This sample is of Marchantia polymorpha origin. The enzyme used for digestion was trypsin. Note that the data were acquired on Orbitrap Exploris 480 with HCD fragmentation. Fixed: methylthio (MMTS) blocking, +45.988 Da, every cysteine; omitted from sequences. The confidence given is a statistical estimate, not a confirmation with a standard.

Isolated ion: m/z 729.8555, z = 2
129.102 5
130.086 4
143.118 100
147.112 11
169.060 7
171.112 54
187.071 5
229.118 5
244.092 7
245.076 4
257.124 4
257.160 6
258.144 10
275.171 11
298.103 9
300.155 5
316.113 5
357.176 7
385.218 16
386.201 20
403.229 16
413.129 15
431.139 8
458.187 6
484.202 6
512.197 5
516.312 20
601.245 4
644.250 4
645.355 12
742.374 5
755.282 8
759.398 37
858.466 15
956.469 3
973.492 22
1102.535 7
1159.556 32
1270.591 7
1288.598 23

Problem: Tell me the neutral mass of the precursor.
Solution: 1457.696 Da, where the mass equals 2 times (m/z − 1.00728).

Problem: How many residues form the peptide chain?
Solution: A total of 13 residues.

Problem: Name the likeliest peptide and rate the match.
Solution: AVEGEDVNEIQQK
Reliability: 99%
Other contenders: none

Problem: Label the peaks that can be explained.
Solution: [(147.112, "y1"), (275.171, "y2"), (403.229, "y3"), (516.312, "y4"), (645.355, "y5"), (759.398, "y6"), (858.466, "y7"), (973.492, "y8"), (1102.535, "y9"), (1159.556, "y10"), (1288.598, "y11"), (171.112, "b2"), (300.155, "b3"), (357.176, "b4"), (601.245, "b6"), (129.102, "y1-H2O"), (130.086, "y1-NH3"), (257.160, "y2-H2O"), (258.144, "y2-NH3"), (385.218, "y3-H2O"), (386.201, "y3-NH3"), (742.374, "y6-NH3"), (956.469, "y8-NH3"), (1270.591, "y11-H2O"), (143.118, "a2"), (169.060, "int. EG-H2O"), (187.071, "int. EG"), (229.118, "int. VE"), (244.092, "int. NE"), (245.076, "int. ED"), (257.124, "int. QQ"), (298.103, "int. EGE-H2O"), (316.113, "int. EGE"), (431.139, "int. EGED"), (458.187, "int. EDVN")]

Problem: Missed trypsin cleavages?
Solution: Zero.

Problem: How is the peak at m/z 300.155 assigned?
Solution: That peak, m/z 300.155, is b3: the first 3 residues (AVE), charge 1+.

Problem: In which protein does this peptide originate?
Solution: Uncharacterized protein (AXG93_1962s1700, A0A176WF98), residues 633 to 645.

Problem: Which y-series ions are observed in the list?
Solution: y1, y2, y3, y4, y5, y6, y7, y8, y9, y10 and y11.